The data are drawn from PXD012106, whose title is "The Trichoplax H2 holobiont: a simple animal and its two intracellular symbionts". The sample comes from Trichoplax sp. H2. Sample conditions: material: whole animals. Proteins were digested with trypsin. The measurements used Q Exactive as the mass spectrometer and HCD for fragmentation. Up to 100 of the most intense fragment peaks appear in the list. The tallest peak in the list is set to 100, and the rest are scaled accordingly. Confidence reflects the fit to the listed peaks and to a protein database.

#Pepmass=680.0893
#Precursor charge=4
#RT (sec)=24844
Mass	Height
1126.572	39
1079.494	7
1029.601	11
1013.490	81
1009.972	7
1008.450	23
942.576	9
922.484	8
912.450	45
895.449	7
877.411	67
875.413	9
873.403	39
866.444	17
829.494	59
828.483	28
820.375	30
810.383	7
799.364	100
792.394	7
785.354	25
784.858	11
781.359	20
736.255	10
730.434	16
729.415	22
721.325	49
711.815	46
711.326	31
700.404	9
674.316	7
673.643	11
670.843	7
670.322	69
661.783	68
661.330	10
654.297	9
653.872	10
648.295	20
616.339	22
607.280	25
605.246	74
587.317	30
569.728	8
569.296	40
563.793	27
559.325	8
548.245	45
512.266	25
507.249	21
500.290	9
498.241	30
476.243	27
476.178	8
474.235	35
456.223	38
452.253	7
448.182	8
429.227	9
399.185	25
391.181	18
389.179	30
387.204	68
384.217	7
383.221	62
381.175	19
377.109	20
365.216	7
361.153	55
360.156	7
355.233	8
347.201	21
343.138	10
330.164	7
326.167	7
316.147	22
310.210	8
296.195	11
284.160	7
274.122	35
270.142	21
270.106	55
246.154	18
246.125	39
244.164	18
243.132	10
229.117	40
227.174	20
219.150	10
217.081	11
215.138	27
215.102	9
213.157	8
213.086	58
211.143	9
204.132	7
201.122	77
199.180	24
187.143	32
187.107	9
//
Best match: SLC[+57.0215]LLLGPDFC[+57.0215]TDVLTIETADHAR (99%)
Mods: carbamidomethylation on C3 and carbamidomethylation on C11 | Formula: C117H189N31O39S2 | Mass error: +3.0 ppm | Share of listed intensity explained: 38% | Backbone bonds with an ion: 14 of 23 | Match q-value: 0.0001 | Protein: Major vault protein (TRIADDRAFT_64160, B3S4E2) | Precursor neutral mass: 2716.328 Da
Fragment assignments: 201.122 is b2 | 246.154 is y2 | 270.106 is int. GPD | 316.147 is int. TDV | 343.138 is b3-H2O | 360.156 is int. PDF | 361.153 is b3 | 377.109 is int. C[+57.0215]TD | 387.204 is int. LC[+57.0215]L | 391.181 is y7-H2O++ | 456.223 is b4-H2O | 474.235 is b4 | 476.178 is int. C[+57.0215]TDV | 498.241 is y4 | 500.290 is int. LC[+57.0215]LL | 507.249 is y9++ | 559.325 is a5 | 563.793 is y10++ | 587.317 is b5 | 654.297 is y17+++ | 670.322 is y6 | 670.843 is y12++ | 700.404 is b6 | 736.255 is int. PDFC[+57.0215]TD | 781.359 is y7-H2O | 799.364 is y7 | 912.450 is y8 | 1013.490 is y9 | 1126.572 is y10